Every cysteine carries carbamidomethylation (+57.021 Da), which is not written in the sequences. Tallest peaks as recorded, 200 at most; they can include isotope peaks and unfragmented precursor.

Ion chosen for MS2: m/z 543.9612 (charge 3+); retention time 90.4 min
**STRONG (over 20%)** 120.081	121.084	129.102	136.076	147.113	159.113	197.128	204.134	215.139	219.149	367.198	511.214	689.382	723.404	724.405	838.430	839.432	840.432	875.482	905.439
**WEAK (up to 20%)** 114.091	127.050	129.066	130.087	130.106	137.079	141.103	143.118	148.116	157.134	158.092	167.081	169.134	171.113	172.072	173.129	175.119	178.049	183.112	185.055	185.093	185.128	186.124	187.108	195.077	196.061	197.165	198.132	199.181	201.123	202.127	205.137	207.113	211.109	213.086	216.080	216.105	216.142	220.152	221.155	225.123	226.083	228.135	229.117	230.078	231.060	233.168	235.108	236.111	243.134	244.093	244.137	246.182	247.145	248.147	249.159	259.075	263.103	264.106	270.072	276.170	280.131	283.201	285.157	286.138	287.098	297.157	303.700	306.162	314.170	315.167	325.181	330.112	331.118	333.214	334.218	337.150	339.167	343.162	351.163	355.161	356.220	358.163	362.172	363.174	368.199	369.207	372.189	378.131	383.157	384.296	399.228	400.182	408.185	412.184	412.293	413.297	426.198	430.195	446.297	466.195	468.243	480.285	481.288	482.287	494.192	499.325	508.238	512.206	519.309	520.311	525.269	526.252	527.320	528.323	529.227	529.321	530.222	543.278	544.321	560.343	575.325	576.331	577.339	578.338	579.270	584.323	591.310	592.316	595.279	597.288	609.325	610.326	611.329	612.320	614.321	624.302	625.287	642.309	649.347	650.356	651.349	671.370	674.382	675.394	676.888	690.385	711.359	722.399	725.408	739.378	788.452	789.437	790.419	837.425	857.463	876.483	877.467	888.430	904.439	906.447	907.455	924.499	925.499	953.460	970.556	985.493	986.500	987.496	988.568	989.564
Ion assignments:
147.113	y1
246.182	y2
333.214	y3
446.297	y4
560.343	y5
689.382	y6
788.452	y7
875.482	y8
988.568	y9
243.134	b2
529.227	b5
642.309	b6
129.102	y1-H2O
130.087	y1-NH3
671.370	y6-H2O
970.556	y9-H2O
225.123	b2-H2O
511.214	b5-H2O
624.302	b6-H2O
625.287	b6-NH3
215.139	a2
285.157	internal-IGN
287.098	internal-GND
297.157	internal-NLS-H2O
315.167	internal-NLS
343.162	internal-NDL
400.182	internal-IGND
430.195	internal-SVEN
130.106	y1-H2O iso1
148.116	y1 iso1
216.142	a2 iso1
244.137	b2 iso1
334.218	y3 iso1
690.385	y6 iso1
876.483	y8 iso1
989.564	y9 iso1
Call: EIGNDLLSVENLSVK 0.99
Formula: C70H120N18O26
Calculated monoisotopic mass: 1628.8621 Da
Error: -0.2 ppm
Matched intensity: 27%
Cleavages seen: 11 of 14
Source protein: ATP-binding cassette domain-containing protein (IGS65_007565, A0AAX1K2G8)
Observed mass: 1628.862 Da
Residues the ladder does not order: E1-I2, G3-D5
Looks chimeric with: KLGIDFDDLELYGK/3 at m/z 542.62, with y2 204.134, y3 367.198, b4 412.293, y4 480.285, b5 527.320, y5 609.325, b6 674.382, b8 904.439

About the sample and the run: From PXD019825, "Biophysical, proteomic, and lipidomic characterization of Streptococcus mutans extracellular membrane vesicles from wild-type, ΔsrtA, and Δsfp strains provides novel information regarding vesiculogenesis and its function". Biological source: Streptococcus mutans serotype C. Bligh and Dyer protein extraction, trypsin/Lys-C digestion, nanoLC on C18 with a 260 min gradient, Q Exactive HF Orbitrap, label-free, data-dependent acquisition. The peptides come from proteins digested with trypsin. Instrument for these spectra: Q Exactive HF.